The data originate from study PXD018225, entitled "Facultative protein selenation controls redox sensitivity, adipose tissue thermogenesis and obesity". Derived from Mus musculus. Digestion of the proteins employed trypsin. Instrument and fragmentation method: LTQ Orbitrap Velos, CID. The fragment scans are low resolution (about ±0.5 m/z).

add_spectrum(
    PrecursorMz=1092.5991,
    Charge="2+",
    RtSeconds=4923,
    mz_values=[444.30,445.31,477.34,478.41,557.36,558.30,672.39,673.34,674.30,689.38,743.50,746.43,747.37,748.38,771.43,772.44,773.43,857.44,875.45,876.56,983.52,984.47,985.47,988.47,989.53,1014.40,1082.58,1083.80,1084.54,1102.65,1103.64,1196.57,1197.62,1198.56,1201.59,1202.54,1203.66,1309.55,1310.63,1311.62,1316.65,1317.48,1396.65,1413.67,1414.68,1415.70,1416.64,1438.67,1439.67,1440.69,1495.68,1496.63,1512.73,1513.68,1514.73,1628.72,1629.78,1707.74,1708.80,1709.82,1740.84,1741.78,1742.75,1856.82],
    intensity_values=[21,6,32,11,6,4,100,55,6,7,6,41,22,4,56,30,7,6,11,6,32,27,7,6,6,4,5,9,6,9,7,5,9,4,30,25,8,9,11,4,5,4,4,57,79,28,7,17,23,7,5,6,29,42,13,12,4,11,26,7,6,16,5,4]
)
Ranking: {"(tmt)-VDIDVPDVNIEGPDTK(tmt)": "almost certain"}
Modifications: a TMT 6/10/11-plex tag on the N-terminus and a TMT 6/10/11-plex tag on K16
Precursor mass error: +5.0 ppm
Share of listed intensity explained: 63%
Bond coverage: 12 of 15
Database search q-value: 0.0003
Organism: Mus musculus
Order taken from the database: V1-D2, P13-D14, T15-K16
Ions assigned:
y2 +TK(tmt)	477.34
y4 +PD	689.38
y5 +G	746.43
y6 +E	875.45
y7 +I	988.47
y8 +N	1102.65
y9 +V	1201.59
y10 +D	1316.65
y11 +P	1413.67
y12 +V	1512.73
y14 +ID	1740.84
b2 +(tmt)-VD	444.30
b3 +I	557.36
b4 +D	672.39
b5 +V	771.43
b7 +PD	983.52
b8 +V	1082.58
b9 +N	1196.57
b11 +IE	1438.67
b14 +GPD	1707.74
y6-H2O	857.44
y8-H2O	1084.54
y11-NH3	1396.65
a5	743.50
p-H2O++	1083.80
b2 M+1	445.31
y2 M+1	478.41
b4 M+1	673.34
y5 M+1	747.37
b5 M+1	772.44
y6 M+1	876.56
y8 M+1	1103.64
y9 M+1	1202.54
y10 M+1	1317.48